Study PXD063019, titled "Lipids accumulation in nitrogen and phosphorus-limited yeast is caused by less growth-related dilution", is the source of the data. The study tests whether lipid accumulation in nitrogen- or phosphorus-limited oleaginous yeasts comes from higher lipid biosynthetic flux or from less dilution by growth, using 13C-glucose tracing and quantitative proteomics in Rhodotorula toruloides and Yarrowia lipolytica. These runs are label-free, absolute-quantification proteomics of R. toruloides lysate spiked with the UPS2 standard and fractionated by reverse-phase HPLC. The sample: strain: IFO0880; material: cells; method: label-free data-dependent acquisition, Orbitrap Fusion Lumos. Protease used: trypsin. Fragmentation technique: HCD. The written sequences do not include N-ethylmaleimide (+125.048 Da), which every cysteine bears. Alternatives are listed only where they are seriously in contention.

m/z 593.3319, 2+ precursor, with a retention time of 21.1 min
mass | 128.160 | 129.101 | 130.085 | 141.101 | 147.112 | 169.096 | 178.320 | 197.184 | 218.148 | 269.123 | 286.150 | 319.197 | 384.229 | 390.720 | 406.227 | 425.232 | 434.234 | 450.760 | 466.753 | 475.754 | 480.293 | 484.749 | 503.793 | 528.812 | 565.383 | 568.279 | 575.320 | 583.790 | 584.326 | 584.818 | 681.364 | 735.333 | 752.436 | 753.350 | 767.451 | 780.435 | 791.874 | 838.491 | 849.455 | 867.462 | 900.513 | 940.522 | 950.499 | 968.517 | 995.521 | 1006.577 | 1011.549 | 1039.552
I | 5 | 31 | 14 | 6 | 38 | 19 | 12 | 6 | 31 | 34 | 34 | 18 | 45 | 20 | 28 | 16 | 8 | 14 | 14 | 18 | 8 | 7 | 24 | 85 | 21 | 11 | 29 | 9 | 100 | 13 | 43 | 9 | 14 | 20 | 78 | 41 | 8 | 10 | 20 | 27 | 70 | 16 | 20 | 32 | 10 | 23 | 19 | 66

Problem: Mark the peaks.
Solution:
- 147.11: y1+ +K
- 218.15: y2+ +A
- 319.20: y3+ +T
- 406.23: y4+ +S
- 900.51: y10+
- 450.76: y10++
- 528.81: y11++ +R
- 286.15: b2+ +ER
- 568.28: b6+
- 681.36: b7+ +I
- 780.44: b8+ +V
- 390.72: b8++
- 867.46: b9+ +S
- 434.23: b9++
- 968.52: b10+ +T
- 1039.55: b11+ +A
- 129.10: y1-H2O+
- 130.09: y1-NH3+
- 269.12: b2-NH3+
- 849.46: b9-H2O+
- 425.23: b9-H2O++
- 950.50: b10-H2O+
- 475.75: b10-H2O++
- 752.44: a8+
- 940.52: a10+
- 1011.55: a11+
- 584.33: p-H2O++
- 584.82: p-NH3++
- 141.10: internal-PA-CO
- 169.10: internal-PA

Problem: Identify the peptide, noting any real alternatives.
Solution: ERPAGGIVSTAK
Probability: 99%

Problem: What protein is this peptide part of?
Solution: M protein repeat protein (Rt10032_c19g6157, A0A511KP45, Rhodotorula toruloides), residues 767 to 778; number of other genes with the same peptide: 2.

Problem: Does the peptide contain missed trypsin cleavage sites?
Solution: No, none.

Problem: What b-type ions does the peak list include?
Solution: b2, b6, b7, b8, b9, b10 and b11.

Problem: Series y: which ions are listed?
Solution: y1, y2, y3, y4, y10 and y11.